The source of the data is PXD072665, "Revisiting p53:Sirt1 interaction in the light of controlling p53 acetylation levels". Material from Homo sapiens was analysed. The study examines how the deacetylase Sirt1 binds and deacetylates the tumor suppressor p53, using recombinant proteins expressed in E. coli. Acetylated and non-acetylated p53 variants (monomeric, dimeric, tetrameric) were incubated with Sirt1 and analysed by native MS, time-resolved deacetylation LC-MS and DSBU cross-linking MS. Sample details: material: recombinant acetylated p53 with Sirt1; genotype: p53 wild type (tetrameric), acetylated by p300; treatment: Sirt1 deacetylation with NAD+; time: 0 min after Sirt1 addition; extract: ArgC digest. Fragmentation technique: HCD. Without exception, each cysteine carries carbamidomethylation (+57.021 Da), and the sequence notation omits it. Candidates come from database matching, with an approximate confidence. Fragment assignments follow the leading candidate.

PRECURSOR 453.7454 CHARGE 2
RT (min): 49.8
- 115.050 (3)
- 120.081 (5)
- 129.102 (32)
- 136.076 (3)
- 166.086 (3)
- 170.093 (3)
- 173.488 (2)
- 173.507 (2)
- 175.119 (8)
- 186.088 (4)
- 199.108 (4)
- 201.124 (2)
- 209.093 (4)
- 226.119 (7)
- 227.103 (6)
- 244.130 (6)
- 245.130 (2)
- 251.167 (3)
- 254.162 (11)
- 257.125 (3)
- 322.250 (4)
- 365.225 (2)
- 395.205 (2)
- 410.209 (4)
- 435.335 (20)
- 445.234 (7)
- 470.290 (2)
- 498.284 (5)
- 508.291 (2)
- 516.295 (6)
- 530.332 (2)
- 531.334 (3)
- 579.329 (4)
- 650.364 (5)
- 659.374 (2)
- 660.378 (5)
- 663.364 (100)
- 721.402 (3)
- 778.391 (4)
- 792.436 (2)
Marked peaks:
- 166.086: y1
- 410.209: y3
- 663.364: y5
- 778.391: y6
- 244.130: b2
- 226.119: b2-H2O
- 227.103: b2-NH3
- 445.234: precursor-NH3++
- 245.130: int PF
- 254.162: int PR
- 498.284: int PRPF
- 120.081: imm(F)
Potential peptides: {"KDPRPFF": "90%"}
Molecular formula: C44H63N11O10; Monoisotopic mass: 905.4759 Da; Precursor mass error: +0.3 ppm; Bond coverage: 4 of 6; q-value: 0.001; Source protein: NAD-dependent protein deacetylase sirtuin-1 (SIRT1, Q96EB6); Measured neutral mass: 905.476 Da; Specificity: one end was not made by the enzyme